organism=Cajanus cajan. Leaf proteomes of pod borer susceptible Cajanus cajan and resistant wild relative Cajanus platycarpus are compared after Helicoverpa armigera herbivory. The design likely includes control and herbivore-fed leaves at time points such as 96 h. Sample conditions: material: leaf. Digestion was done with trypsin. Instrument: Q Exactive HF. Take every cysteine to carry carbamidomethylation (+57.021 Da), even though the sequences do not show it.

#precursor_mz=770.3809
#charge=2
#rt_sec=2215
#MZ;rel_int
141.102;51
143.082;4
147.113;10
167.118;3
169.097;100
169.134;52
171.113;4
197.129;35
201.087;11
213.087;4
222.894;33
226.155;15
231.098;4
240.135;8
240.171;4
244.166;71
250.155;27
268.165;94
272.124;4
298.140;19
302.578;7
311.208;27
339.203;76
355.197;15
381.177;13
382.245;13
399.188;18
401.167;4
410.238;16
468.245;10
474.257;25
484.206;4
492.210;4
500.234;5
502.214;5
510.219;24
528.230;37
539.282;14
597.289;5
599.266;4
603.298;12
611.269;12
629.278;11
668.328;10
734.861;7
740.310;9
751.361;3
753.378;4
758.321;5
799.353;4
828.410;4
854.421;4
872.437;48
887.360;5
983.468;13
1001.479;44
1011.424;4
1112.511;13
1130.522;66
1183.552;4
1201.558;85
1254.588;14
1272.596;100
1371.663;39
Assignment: APVAAEETPAETEPK
Estimated confidence: confident, 99%
PTMs: none; Precursor mass error: +0.5 ppm; Bonds covered: 11 of 14; Protein match: Ubiquitin fusion degradation protein 1 isogeny (KK1_016021, A0A151T3C2); Protein positions: 211-225; Observed mass: 1538.747 Da
Matched peaks:
| m/z | ion |
|---|---|
| 141.102 | a2 |
| 143.082 | int(AA) |
| 147.113 | y1 |
| 169.097 | b2 |
| 169.134 | int(PV-CO) |
| 171.113 | int(VA) |
| 197.129 | int(PV) |
| 201.087 | int(AE) |
| 213.087 | int(ET-H2O) |
| 226.155 | y2-H2O |
| 231.098 | int(ET) |
| 240.171 | a3 |
| 244.166 | y2 |
| 250.155 | b3-H2O |
| 268.165 | b3 |
| 272.124 | int(AAE) |
| 298.140 | int(PAE) |
| 311.208 | a4 |
| 339.203 | b4 |
| 355.197 | y3-H2O |
| 382.245 | a5 |
| 399.188 | int(ETPA) |
| 401.167 | int(AAEE) |
| 410.238 | b5 |
| 468.245 | int(PVAAE) |
| 474.257 | y4 |
| 528.230 | int(PAETE) |
| 539.282 | b6 |
| 597.289 | int(PVAAEE) |
| 603.298 | y5 |
| 668.328 | b7 |
| 734.861 | y14++ |
| 751.361 | b8-H2O |
| 753.378 | y7-H2O |
| 854.421 | y8-H2O |
| 872.437 | y8 |
| 983.468 | y9-H2O |
| 1001.479 | y9 |
| 1112.511 | y10-H2O |
| 1130.522 | y10 |
| 1183.552 | y11-H2O |
| 1201.558 | y11 |
| 1254.588 | y12-H2O |
| 1272.596 | y12 |
| 1371.663 | y13 |